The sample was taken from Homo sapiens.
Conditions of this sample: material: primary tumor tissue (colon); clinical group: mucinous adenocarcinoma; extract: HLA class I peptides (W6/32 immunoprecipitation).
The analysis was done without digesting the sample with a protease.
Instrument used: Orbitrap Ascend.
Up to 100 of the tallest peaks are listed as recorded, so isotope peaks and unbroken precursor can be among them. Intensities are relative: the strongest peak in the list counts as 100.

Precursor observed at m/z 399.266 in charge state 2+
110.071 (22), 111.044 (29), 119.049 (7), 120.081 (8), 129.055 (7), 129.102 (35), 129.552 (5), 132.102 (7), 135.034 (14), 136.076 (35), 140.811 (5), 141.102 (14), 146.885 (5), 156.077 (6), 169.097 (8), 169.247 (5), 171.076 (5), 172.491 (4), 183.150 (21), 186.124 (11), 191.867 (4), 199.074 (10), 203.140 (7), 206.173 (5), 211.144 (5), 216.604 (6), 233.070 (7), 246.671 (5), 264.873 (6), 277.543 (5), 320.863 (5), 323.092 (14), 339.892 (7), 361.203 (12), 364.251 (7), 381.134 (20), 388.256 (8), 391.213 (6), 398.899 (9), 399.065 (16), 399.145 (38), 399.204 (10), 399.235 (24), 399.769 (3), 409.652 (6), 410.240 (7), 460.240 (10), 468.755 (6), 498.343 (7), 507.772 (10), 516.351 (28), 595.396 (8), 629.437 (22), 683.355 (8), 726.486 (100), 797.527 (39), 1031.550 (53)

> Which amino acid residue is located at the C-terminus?
L/I, leucine or isoleucine.

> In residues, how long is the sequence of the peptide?
8 residues.

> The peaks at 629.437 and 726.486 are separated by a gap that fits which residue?
The match is proline (P): gap 97.049, residue mass 97.053.

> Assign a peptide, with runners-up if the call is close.
* APLKGKAL, 0.99

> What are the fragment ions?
{"726.49": "y7", "797.53": "parent", "516.35": "y5", "629.44": "y6", "141.10": "a2", "169.10": "b2", "388.26": "y4", "595.40": "b6", "203.14": "y2", "132.10": "y1"}